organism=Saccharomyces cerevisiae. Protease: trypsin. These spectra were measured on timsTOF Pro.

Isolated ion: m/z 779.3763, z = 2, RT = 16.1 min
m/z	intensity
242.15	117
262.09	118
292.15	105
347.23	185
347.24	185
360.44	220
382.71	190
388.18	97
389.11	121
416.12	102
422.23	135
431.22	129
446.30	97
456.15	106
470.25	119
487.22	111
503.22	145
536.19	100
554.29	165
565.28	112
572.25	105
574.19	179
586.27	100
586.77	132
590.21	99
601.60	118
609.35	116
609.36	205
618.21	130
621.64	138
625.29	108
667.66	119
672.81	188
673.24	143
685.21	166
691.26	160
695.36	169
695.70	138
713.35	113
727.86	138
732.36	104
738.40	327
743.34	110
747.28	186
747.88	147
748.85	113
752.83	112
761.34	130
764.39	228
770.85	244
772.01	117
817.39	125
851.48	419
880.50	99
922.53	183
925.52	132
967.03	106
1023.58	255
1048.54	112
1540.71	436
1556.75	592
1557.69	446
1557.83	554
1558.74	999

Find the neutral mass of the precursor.
The value is 1556.738 Da, the product of (m/z − 1.00728) and 2.

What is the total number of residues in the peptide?
14 residues.

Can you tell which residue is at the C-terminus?
Lysine, symbol K.

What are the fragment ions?
347.23 y3
416.12 b4-18
446.30 y4
609.36 y5
618.21 b6-18
713.35 y13-17(2+)
738.40 y6
851.48 y7
922.53 y8
1023.58 y9

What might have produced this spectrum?
DGM(+15.99)NTTALEYVTVK - 0.99

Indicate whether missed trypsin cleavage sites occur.
It has none.